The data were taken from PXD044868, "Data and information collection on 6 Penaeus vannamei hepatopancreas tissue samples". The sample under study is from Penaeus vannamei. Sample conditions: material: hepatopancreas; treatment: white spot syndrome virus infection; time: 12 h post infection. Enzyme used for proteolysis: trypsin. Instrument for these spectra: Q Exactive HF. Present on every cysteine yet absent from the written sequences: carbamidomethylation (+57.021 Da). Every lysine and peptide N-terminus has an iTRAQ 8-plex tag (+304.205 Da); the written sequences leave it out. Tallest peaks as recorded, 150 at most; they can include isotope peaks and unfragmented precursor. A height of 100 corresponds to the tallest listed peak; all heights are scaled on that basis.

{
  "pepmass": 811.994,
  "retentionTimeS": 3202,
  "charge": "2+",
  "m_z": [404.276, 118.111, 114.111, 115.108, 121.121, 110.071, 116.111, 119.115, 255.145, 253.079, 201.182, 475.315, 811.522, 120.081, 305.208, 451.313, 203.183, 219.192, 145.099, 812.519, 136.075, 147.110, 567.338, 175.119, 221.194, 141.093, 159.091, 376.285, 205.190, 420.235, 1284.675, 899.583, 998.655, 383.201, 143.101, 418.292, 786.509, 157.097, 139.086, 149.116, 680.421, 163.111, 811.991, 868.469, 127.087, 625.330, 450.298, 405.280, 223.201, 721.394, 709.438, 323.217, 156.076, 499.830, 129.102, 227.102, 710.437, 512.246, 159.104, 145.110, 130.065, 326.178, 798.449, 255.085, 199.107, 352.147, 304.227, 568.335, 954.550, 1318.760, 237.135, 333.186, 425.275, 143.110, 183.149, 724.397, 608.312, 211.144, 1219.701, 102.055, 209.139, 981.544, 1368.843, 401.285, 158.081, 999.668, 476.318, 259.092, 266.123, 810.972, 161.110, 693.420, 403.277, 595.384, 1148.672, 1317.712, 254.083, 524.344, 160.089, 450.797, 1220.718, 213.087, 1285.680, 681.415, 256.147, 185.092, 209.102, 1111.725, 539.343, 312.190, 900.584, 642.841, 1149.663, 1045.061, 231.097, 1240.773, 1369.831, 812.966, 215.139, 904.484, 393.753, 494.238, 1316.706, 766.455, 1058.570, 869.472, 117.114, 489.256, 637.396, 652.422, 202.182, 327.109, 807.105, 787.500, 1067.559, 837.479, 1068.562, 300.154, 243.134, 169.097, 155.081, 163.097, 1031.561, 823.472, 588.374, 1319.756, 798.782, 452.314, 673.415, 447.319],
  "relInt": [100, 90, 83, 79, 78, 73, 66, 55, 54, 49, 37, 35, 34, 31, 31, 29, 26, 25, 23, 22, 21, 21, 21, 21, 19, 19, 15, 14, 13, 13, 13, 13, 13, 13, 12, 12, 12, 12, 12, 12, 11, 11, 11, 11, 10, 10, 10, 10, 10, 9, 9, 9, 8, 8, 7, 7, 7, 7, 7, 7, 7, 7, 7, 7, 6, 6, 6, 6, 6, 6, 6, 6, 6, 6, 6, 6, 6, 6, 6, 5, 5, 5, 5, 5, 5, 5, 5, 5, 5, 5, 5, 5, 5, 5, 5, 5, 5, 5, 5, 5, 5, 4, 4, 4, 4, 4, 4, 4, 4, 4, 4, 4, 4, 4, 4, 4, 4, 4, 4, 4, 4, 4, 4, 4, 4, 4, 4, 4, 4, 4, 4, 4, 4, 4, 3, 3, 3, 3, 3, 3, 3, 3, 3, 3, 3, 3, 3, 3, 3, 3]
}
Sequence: VAPTIIVLEGAHV
Reliability: confident, 99%
Modifications: only the fixed ones | Matched intensity: 48% | Bonds covered: 10 of 12 | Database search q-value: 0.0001 | Source protein: Uncharacterized protein (C7M84_024192, A0A423U1P7) | Protein positions: 89-101
Annotated peaks:
| m/z | ion |
|---|---|
| 255.145 | y2 +HV |
| 326.178 | y3 +A |
| 383.201 | y4 +G |
| 512.246 | y5 +E |
| 625.330 | y6 +L |
| 724.397 | y7 +V |
| 837.479 | y8 +I |
| 1148.672 | y11 +PTI |
| 1219.701 | y12 +A |
| 404.276 | b1 +V |
| 475.315 | b2 +A |
| 673.415 | b4 +PT |
| 786.509 | b5 +I |
| 899.583 | b6 +I |
| 998.655 | b7 +V |
| 1111.725 | b8 +L |
| 1240.773 | b9 +E |
| 1368.843 | b11 +GA |
| 237.135 | y2-H2O |
| 494.238 | y5-H2O |
| 376.285 | a1 |
| 447.319 | a2 |
| 811.991 | precursor++ |
| 266.123 | int. GAH |
| 300.154 | int. LEG |
| 312.190 | int. PTI |
| 425.275 | int. PTII |
| 524.344 | int. PTIIV |
| 102.055 | E immonium |
| 110.071 | H immonium |
| 114.111 | tag reporter |
| 115.108 | tag reporter |
| 116.111 | tag reporter |
| 117.114 | tag reporter |
| 118.111 | tag reporter |
| 119.115 | tag reporter |
| 121.121 | tag reporter |
| 256.147 | y2 iso1 |
| 405.280 | b1 iso1 |
| 476.318 | b2 iso1 |
| 900.584 | b6 iso1 |